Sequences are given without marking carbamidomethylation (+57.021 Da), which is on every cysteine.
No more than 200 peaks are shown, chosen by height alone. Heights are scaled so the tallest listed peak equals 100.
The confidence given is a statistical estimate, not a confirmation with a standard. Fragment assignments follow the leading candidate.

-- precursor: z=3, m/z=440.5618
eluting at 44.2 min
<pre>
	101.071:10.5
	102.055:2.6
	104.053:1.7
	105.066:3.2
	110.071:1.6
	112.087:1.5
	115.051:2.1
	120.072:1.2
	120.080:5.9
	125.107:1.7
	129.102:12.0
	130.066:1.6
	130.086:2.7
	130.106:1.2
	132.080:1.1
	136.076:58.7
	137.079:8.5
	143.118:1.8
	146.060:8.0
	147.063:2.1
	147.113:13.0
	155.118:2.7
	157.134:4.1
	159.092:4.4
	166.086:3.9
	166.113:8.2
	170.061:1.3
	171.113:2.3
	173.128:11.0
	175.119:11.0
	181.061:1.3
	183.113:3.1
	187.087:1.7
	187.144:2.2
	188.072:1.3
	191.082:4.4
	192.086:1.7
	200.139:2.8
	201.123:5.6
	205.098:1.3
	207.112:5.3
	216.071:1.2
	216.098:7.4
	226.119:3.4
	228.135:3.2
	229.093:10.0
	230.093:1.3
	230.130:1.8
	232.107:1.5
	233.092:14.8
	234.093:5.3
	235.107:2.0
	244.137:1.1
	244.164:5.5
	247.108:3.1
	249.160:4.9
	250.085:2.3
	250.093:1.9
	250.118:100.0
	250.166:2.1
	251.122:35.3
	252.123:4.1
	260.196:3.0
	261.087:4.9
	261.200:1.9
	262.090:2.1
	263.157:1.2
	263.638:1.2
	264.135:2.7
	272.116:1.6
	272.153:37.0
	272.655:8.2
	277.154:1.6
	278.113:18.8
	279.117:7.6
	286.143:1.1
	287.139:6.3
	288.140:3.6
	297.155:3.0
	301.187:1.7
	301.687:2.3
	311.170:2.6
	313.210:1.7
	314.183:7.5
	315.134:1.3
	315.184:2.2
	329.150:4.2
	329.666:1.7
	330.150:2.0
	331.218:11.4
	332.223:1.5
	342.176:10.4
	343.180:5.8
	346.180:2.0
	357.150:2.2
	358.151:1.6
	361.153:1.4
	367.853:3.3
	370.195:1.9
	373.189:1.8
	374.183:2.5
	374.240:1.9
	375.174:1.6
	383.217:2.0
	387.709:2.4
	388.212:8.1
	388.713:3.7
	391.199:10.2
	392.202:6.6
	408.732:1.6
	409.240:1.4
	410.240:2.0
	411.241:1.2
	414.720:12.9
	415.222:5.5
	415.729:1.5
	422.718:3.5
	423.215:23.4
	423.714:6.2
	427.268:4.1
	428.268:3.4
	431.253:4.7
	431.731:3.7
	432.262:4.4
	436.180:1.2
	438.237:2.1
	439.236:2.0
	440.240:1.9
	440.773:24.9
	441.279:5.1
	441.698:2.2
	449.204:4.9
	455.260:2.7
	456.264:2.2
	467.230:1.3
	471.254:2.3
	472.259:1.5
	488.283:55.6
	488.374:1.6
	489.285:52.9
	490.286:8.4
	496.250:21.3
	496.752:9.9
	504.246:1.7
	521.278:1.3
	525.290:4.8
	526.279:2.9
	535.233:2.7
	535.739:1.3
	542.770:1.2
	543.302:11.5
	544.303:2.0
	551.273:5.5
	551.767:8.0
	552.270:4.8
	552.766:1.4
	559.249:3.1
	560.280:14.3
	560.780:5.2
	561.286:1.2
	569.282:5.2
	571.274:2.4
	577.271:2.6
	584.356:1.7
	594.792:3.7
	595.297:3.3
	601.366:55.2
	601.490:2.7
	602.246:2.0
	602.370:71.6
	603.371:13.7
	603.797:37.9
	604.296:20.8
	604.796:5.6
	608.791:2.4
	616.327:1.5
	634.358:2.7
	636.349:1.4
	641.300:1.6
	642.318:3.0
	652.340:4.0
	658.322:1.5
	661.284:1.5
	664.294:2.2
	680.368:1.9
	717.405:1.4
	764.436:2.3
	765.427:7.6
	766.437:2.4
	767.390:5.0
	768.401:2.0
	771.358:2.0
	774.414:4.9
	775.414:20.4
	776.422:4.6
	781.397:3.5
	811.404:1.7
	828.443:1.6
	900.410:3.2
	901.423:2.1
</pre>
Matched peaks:
mz,ion
101.071,Q immonium
112.087,R-NH3 immonium
136.076,Y immonium
137.079,Y immonium isotope
166.113,y2++
173.128,a2
175.119,y1
183.113,b2-H2O
201.123,b2
263.638,y4-NH3++
272.153,y4++
272.655,y4++ isotope
301.187,a3
311.170,b3-H2O
313.210,y2-H2O
329.666,y5++
331.218,y2
332.223,y2 isotope
414.720,y7++
415.222,y7++ isotope
436.180,int(SQYG)
449.204,int(YGID)
496.250,y8++
496.752,y8++ isotope
525.290,y4-H2O
543.302,y4
544.303,y4 isotope
551.273,y9-H2O++
551.767,y9-NH3++
552.270,y9-NH3++ isotope
560.280,y9++
560.780,y9++ isotope
561.286,y9++ 2nd isotope
594.792,y10-H2O++
595.297,y10-H2O++ isotope
603.797,y10++
604.296,y10++ isotope
604.796,y10++ 2nd isotope
641.300,y5-NH3
658.322,y5
811.404,y7-NH3
Match: LSQYGIDPDRR
Confidence: 99%
Modified residues: none; Molecular formula: C56H90N18O19; Intensity explained: 28%; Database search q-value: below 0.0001; Protein match: Phosphoribosylformylglycinamidine synthase (purL, A0A6N2TJN0); Protein's organism: Bacteroides intestinalis; Observed mass: 1318.664 Da

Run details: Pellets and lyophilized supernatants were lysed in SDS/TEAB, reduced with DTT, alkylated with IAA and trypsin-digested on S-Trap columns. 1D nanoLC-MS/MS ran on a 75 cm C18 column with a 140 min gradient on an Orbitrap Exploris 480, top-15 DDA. The digesting enzyme was trypsin. Instrument: Orbitrap Exploris 480 (fragmentation by HCD).